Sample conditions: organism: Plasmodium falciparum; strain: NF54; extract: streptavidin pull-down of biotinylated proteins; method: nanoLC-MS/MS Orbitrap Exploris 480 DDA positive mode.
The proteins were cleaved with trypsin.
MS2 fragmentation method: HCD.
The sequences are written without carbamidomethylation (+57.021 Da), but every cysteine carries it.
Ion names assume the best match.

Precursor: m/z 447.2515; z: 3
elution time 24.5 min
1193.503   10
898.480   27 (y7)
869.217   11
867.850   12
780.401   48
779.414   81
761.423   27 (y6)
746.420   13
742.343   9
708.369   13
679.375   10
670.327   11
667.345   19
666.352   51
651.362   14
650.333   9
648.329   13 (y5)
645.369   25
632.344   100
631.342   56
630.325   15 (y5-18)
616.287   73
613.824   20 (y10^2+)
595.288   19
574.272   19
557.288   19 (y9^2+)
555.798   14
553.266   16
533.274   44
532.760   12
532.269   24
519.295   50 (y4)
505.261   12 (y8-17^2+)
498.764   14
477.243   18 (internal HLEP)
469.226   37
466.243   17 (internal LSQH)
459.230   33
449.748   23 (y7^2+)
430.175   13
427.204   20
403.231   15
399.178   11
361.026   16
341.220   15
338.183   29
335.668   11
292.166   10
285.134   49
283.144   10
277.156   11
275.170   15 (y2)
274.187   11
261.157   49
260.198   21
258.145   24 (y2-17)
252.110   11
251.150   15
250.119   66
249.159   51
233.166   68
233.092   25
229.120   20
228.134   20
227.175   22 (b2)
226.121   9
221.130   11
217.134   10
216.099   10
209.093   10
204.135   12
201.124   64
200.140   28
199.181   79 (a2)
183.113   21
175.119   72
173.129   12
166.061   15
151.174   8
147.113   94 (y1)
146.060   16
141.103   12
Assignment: ILSQHLEPFQK
Confidence in the match: confident, 99%
Mods: none
Elemental formula: C62H98N16O17
Mass error: +2.3 ppm
Explained intensity: 22%